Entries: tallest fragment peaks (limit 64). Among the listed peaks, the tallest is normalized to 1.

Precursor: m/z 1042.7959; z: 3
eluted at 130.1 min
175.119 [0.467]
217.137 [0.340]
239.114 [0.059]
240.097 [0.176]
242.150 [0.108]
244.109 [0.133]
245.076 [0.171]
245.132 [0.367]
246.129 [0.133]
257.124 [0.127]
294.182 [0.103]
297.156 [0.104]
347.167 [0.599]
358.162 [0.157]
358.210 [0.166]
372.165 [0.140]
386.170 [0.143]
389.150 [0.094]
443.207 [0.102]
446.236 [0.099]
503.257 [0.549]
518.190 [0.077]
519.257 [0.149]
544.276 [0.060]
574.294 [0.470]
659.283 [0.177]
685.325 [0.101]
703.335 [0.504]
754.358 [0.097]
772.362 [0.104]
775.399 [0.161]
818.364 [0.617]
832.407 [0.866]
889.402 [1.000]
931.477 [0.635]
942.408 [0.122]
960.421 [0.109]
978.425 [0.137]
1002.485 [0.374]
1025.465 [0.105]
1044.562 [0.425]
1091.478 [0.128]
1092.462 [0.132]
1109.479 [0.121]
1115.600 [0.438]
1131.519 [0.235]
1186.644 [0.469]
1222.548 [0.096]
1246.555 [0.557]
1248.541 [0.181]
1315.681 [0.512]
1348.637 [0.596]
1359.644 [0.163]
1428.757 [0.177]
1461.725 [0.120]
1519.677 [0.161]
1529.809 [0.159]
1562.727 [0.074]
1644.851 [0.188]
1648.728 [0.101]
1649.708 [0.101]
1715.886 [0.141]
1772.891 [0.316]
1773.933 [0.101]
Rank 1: MLLADMDSTMIQQEC(+57.02)IDELADEAGVGDR
Confidence in the match: very strong
PTMs: carbamidomethylation on C15
Precursor error: -0.1 ppm
Share of listed intensity explained: 51%
Bonds covered: 19 of 27
Protein's organism: Ruegeria pomeroyi
Neutral mass: 3125.366 Da
Fragment matches: y1 at 175.119, a2 at 217.137, internal IQ at 242.150, internal DE at 245.076, b2 at 245.132, internal QQ at 257.124, y3 at 347.167, internal IDE at 358.162, internal QQE at 386.170, internal C(+57.02)ID at 389.150, y4 at 446.236, y5 at 503.257, internal EC(+57.02)ID at 518.190, b5 at 544.276, y6 at 574.294, y7-H2O at 685.325, y7 at 703.335, y8 at 818.364, y9 at 889.402, b9-H2O at 960.421, b9 at 978.425, y10 at 1002.485, b10 at 1109.479, y11 at 1131.519, b11 at 1222.548, y12 at 1246.555, y13 at 1359.644, y14 at 1519.677, y15 at 1648.728

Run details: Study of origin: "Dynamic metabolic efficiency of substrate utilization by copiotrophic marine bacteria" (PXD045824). Organisms in this study: Alteromonas macleodii and Ruegeria pomeroyi DSS-3. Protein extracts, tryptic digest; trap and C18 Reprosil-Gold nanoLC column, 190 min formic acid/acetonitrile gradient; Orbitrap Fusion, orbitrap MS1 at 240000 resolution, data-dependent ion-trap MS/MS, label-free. Sample conditions: strain: DSS-3; material: cells; medium: acetate. The protein sample was treated with trypsin for digestion. Mass spectrometer used: Orbitrap Fusion.